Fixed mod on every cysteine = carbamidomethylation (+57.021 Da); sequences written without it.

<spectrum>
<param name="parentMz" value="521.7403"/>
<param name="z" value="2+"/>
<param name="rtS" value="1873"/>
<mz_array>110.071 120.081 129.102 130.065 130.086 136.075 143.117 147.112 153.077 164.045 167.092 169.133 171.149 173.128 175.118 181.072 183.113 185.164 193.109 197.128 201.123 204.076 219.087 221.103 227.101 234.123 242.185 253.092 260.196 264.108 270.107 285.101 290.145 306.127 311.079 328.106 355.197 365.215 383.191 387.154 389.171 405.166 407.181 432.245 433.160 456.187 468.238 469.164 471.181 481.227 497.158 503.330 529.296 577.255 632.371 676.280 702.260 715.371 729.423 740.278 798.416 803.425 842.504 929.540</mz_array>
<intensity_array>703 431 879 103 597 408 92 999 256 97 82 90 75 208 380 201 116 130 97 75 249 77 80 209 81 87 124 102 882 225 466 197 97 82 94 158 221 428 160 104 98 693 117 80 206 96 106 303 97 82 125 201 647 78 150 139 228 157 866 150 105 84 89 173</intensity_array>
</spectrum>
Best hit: (carb)-HM(ox)WPGDIK (90%)
Monoisotopic mass: 1041.4702 Da
Bond coverage: 6 of 7
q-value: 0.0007
Observed mass: 1041.466 Da
Interpreted peaks: 147.11 [y1], 260.20 [y2], 432.25 [y4], 529.30 [y5], 715.37 [y6], 181.07 [b1], 328.11 [b2], 129.10 [y1-H2O], 130.09 [y1-NH3], 242.19 [y2-H2O], 798.42 [y7-CH4SO], 264.11 [b2-CH4SO], 153.08 [a1], 270.11 [internal PGD], 383.19 [internal PGDI], 456.19 [internal WPGD], 110.07 [imm. H]

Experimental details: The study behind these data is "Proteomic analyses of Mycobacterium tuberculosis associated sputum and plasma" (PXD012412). Organisms in this study: Mycobacterium tuberculosis and Homo sapiens. Experimental condition: extract: FASP tryptic digest. The sample was digested using trypsin. Acquisition details: instrument Q Exactive, fragmentation HCD.